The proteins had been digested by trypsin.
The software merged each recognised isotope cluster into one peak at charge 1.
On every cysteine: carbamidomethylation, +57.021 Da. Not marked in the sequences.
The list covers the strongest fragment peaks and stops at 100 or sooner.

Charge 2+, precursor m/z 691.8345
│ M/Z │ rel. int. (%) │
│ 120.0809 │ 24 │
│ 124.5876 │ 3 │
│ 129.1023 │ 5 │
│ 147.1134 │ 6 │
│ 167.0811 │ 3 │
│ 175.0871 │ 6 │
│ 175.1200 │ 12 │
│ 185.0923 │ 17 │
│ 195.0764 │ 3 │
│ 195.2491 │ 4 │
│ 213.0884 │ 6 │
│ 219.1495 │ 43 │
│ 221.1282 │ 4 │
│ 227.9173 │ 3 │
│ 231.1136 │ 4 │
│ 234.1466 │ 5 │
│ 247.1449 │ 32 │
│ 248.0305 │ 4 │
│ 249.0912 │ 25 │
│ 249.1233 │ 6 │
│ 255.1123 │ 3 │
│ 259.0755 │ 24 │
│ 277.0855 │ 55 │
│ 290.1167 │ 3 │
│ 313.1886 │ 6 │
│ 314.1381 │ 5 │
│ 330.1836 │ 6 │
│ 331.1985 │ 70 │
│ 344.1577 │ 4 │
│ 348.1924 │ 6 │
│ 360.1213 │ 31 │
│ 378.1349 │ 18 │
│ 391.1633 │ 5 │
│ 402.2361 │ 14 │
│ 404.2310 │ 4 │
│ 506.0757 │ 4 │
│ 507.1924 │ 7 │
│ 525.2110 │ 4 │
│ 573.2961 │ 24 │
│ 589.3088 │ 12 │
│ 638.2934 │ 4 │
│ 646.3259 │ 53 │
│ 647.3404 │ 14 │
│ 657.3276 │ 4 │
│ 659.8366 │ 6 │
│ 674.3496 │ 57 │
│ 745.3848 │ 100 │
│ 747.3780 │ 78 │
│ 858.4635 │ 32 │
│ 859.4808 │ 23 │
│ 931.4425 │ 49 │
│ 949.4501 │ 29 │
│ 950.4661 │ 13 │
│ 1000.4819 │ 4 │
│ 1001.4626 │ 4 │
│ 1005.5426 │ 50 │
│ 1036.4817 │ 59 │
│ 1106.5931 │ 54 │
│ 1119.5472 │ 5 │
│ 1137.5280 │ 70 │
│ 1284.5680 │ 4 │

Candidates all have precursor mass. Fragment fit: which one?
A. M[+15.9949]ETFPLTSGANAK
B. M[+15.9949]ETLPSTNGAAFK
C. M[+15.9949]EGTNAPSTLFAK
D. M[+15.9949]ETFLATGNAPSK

The peptide is M[+15.9949]ETFLATGNAPSK (D).

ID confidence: 99%
Peak labels:
Imm-F 120.0809
y1-H2O 129.1023
y1 147.1134
internal PS-H2O 167.0811
internal PS 185.0923
b2-CH4SO 213.0884
internal TF-CO 221.1282
internal TF-H2O 231.1136
y2 234.1466
a2 249.0912
internal TF 249.1233
b2-H2O 259.0755
b2 277.0855
y3-H2O 313.1886
b3-CH4SO 314.1381
y3 331.1985
internal ATGN 344.1577
b3-H2O 360.1213
b3 378.1349
y4 402.2361
b4-H2O 507.1924
b4 525.2110
y6 573.2961
b5 638.2934
y7-NH3 657.3276
prec-CH4SO²⁺ 659.8366
y7 674.3496
y8 745.3848
y9 858.4635
y10 1005.5426
y11 1106.5931